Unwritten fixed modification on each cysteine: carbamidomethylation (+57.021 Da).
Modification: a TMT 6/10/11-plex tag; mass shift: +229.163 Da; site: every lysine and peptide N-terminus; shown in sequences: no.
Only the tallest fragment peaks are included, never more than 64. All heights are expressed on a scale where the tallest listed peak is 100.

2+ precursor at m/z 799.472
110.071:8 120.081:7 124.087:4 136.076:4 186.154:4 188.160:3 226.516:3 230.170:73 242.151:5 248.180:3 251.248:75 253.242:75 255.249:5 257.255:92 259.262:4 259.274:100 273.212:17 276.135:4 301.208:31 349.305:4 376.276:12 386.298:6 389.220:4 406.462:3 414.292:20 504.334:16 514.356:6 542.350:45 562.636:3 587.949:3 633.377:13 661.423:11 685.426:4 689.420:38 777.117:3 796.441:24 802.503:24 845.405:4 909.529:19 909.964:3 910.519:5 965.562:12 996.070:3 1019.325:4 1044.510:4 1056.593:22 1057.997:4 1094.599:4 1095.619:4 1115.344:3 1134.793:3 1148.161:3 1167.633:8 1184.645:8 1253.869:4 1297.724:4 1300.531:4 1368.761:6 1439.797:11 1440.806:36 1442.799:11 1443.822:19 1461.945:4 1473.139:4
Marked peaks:
- 376.28: y1 +K
- 504.33: y2 +Q
- 633.38: y3 +E
- 796.44: y4 +Y
- 909.53: y5 +L
- 1056.59: y6 +F
- 1184.65: y7 +Q
- 1297.72: y8 +L
- 301.21: b1 +A
- 414.29: b2 +L
- 542.35: b3 +Q
- 689.42: b4 +F
- 802.50: b5 +L
- 965.56: b6 +Y
- 1094.60: b7 +E
- 1167.63: y7-NH3
- 273.21: a1
- 386.30: a2
- 514.36: a3
- 661.42: a4
- 389.22: int(LQF)
- 120.08: F immonium
- 136.08: Y immonium
- 230.17: tag ion
First choice: ALQFLYEQK
Confidence in the match: confident
PTMs: only the fixed ones; Formula: C70[13C]8H122N14[15N]2O19; Monoisotopic mass: 1596.9281 Da; Explained intensity: 44%; Bonds covered: 8 of 8; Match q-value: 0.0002; Residues whose order the peaks leave open: none

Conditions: Sample from Mytilus galloprovincialis. The sample: run type: fraction series; material: gills; mixed conditions: control, solvent control (acetone) and TDCPP 10 µg/L at 7 and 28 days; extract: high pH reversed-phase peptide fraction; fraction: fraction 7. The protein sample was treated with trypsin for digestion. The peptides were measured on LTQ Orbitrap Elite.